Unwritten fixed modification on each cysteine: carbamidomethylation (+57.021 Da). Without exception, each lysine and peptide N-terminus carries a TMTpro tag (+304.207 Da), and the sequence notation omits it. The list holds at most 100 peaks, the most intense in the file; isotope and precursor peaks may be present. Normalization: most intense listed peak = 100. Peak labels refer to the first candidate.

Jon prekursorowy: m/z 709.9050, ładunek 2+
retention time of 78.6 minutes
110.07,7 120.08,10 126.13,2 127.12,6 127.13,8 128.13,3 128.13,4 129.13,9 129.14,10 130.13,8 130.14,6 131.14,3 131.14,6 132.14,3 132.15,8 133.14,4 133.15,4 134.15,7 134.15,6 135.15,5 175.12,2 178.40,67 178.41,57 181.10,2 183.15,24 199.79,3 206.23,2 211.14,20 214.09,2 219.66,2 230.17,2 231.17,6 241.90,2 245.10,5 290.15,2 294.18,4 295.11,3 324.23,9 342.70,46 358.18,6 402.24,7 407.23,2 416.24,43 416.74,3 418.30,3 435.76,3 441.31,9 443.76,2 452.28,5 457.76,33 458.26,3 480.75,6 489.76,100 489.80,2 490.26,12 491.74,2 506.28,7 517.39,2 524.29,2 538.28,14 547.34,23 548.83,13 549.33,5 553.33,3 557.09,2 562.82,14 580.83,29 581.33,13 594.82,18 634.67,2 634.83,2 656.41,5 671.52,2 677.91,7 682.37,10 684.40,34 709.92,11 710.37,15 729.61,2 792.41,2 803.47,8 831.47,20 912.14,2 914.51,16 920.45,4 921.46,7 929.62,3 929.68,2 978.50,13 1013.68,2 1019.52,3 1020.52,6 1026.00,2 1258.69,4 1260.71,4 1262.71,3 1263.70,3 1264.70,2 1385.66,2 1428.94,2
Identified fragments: {"489.76": "b5++", "416.24": "b4++", "684.40": "b3", "547.34": "b2", "831.47": "b4", "594.82": "b7++", "914.51": "b5-CH4SO", "538.28": "b6++", "978.50": "b5", "490.26": "b5++ isotope", "120.08": "imm. F", "129.14": "tag reporter", "324.23": "int. PLL", "441.31": "y4", "129.13": "tag reporter", "127.13": "tag reporter", "803.47": "a4", "130.13": "tag reporter", "132.15": "tag reporter", "134.15": "tag reporter", "677.91": "parent-CH4SO++", "110.07": "imm. H", "127.12": "tag reporter", "131.14": "tag reporter", "480.75": "b5-H2O++", "231.17": "y2", "358.18": "int. M[Oxidation]PL", "130.14": "tag reporter", "134.15": "tag reporter", "656.41": "a3", "135.15": "tag reporter", "133.14": "tag reporter", "133.15": "tag reporter", "128.13": "tag reporter", "131.14": "tag reporter", "128.13": "tag reporter", "132.14": "tag reporter", "418.30": "b1", "416.74": "b4++ isotope", "407.23": "b4-H2O++", "126.13": "tag reporter"}
Match: IEHFM[Oxidation]PLLV
Est. probability: 99%
Next best: none in contention
PTMs: oxidation on M5
Elemental formula: C61[13C]7H108N12[15N]2O16S
Error: -0.7 ppm
Share of listed intensity explained: 49%
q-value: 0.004
Protein match: AP-1 complex subunit mu-2 (AP1M2, Q9Y6Q5)
Measured neutral mass: 1417.795 Da
Specificity: one end was not made by the enzyme
Residues the ladder does not order: L8-V9

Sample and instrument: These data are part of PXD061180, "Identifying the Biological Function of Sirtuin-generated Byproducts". Sample organism: Homo sapiens. Recorded for this sample: strain: HCT116; material: cell lysate; extract: soluble fraction after 48-58 °C heat gradient; multiplexed treatments: water control, O-acetyl-ADP-ribose, ADP-ribose, nicotinamide, NAD, AMP (1 mM each). Enzyme used for proteolysis: trypsin. The mass spectrometer used was Orbitrap Fusion Lumos, with HCD as the fragmentation method.